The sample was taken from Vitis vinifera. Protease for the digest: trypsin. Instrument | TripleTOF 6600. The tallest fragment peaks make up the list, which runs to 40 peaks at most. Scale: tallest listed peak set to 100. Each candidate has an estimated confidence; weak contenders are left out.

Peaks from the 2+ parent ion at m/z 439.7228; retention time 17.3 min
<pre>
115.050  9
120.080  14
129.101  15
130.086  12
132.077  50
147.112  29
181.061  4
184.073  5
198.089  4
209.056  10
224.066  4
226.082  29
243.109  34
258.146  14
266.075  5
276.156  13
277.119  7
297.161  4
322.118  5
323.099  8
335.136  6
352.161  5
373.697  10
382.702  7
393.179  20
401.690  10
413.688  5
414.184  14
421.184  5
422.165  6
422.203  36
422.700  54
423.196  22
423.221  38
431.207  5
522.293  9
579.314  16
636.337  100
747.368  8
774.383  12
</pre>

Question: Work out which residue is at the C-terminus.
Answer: K (lysine).

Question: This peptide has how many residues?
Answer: It contains 8 residues.

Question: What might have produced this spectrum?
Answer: {"NQGGVFEK": "very high, 99%"}

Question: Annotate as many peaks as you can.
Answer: [(115.050, "int. GG"), (120.080, "imm F"), (129.101, "y1-H2O"), (130.086, "y1-NH3"), (147.112, "y1"), (226.082, "b2-NH3"), (243.109, "b2"), (258.146, "y2-H2O"), (276.156, "y2"), (277.119, "int. FE"), (373.697, "y7-H2O^2"), (382.702, "y7^2"), (423.221, "y3"), (431.207, "p-NH3^2"), (522.293, "y4"), (579.314, "y5"), (636.337, "y6"), (747.368, "y7-NH3")]

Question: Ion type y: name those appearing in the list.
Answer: y1, y2, y3, y4, y5, y6 and y7.

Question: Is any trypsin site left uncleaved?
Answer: None present.

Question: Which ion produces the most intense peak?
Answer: m/z 636.337 is y6: the last 6 residues (GGVFEK), charge 1+.